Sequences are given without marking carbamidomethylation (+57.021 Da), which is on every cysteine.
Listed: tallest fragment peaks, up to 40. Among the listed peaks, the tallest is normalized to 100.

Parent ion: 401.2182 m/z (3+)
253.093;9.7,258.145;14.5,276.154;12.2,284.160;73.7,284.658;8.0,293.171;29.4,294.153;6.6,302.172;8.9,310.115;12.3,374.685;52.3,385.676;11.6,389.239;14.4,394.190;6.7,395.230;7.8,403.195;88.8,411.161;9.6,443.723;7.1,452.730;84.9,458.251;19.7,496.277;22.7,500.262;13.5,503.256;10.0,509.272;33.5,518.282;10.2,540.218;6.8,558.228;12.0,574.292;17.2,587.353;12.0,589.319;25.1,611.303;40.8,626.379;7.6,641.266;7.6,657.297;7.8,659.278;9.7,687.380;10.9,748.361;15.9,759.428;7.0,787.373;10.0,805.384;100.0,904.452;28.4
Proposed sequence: ADKQGLAELEK (confidence 90%)
Modifications: none
Elemental formula: C51H88N14O19
Calculated monoisotopic mass: 1200.6350 Da
Precursor mass error: -1.9 ppm
Matched intensity: 9%
Peak assignments: [(258.145, "y2-H2O"), (276.154, "y2"), (389.239, "y3"), (518.282, "y4"), (589.319, "y5"), (759.428, "y7")]

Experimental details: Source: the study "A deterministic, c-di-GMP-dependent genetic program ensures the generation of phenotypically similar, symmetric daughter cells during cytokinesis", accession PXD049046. Taxon: Myxococcus xanthus. Conditions of this sample: material: cells; treatment: biotin 100 µM and cephalexin 35 µg/ml; time: 4 h; medium: 1% CTT liquid medium; extract: streptavidin enrichment of biotinylated proteins, on-bead tryptic digest. The proteins were cleaved with trypsin. MS instrument: Orbitrap Exploris 480 | fragmentation: HCD.